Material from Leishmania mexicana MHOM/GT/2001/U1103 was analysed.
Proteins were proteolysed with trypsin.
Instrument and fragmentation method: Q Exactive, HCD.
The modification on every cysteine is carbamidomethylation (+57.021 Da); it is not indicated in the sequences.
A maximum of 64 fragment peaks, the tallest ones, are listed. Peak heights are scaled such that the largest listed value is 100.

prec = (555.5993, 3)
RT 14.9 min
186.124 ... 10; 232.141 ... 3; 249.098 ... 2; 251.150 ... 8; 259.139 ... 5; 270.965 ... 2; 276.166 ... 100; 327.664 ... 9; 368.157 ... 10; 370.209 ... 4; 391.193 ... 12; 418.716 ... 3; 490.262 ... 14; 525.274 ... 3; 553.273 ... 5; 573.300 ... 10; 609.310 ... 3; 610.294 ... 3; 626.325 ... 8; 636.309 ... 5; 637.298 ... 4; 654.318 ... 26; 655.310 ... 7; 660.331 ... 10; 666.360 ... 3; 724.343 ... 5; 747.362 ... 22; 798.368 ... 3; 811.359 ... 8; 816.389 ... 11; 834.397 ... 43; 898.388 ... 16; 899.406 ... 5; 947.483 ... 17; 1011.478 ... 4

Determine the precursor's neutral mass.
Computed: 1663.776 Da. Method: (m/z − 1.00728) × 3.

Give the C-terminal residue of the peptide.
Arginine, written R.

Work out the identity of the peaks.
276.166 = y2 +TR, 391.193 = y3 +D, 490.262 = y4 +V, 637.298 = y5 +M[Oxidation], 811.359 = y7 +SS, 898.388 = y8 +S, 1011.478 = y9 +L, 654.318 = b6, 327.664 = b6^2+, 573.300 = y5-64, 660.331 = y6-64, 747.362 = y7-64, 834.397 = y8-64, 947.483 = y9-64, 370.209 = b4-18, 636.309 = b6-18, 418.716 = b8-18^2+, 626.325 = a6, 186.124 = internal GK, 251.150 = internal HL, 368.157 = internal TEH

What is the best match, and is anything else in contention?
#1 TGKTEHLSSSM[Oxidation]VDTR (0.90)

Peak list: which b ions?
b6.

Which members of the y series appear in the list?
y2, y3, y4, y5, y7, y8 and y9.